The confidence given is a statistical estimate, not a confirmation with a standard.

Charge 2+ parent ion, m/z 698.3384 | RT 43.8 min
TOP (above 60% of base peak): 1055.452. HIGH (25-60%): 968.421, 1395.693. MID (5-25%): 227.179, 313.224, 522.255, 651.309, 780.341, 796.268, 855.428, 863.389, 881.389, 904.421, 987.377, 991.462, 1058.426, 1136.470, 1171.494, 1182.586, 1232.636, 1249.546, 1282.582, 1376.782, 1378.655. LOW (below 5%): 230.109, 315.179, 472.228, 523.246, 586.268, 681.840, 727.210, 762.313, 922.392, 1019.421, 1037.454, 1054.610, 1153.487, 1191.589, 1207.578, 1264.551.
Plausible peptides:
1) LGGISSTEEM(ox)DLK (0.99)
Formula: C57H98N14O24S; Precursor mass error: +1.7 ppm; Share of listed intensity explained: 51%; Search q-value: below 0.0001; Observed mass: 1394.662 Da; Residues the ladder does not order: G2-I4, M10-D11
Fragment ions:
y4 522.255
y5 651.309
y6 780.341
y7-H2O 863.389
y7 881.389
y8-CH4SO 904.421
y8 968.421
y9-H2O 1037.454
y9 1055.452
b11 1136.470
b12 1249.546
y12-H2O 1264.551
y12 1282.582

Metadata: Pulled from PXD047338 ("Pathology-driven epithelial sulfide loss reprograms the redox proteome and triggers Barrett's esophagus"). organism=Homo sapiens. Recorded for this sample: material: esophageal biopsy. Peptides were produced with trypsin as the protease. Instrument: timsTOF Pro 2.